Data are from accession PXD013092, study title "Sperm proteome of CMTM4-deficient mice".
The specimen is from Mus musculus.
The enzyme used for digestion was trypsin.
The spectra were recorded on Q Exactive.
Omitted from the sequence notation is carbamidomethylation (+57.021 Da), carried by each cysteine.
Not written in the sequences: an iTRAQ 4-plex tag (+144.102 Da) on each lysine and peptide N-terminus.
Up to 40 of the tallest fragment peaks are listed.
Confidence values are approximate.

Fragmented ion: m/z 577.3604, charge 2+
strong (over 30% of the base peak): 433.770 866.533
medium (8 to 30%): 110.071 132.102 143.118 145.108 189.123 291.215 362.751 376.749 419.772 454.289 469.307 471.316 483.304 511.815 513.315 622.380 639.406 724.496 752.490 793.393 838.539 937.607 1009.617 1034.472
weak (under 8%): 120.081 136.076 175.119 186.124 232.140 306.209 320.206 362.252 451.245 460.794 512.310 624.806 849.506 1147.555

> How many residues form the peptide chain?
Length: 10 residues.

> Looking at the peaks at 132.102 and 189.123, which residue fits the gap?
Observed 57.021, residue mass 57.021, matched to glycine (G).

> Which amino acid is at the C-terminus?
L/I = leucine or isoleucine.

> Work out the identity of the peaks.
y1 +L: 132.102
y2 +G: 189.123
b3 +GIR: 471.316
b5 +PA: 639.406
b5²⁺: 320.206
b6 +I: 752.490
b6²⁺: 376.749
b7 +N: 866.533
b7²⁺: 433.770
b8²⁺ +V: 483.304
b9²⁺ +G: 511.815
b3-NH3: 454.289
b5-NH3: 622.380
b7-NH3: 849.506
a6: 724.496
a7: 838.539
intact tag: 145.108

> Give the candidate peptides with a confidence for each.
GIRPAINVGL
Confidence in the match: 0.99

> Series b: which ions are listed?
b3, b5, b6, b7, b8 and b9.

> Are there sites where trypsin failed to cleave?
There are none.

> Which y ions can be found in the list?
y1 and y2.

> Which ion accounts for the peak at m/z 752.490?
Identity of m/z 752.490: b6 - the first 6 residues (GIRPAI), charge 1+.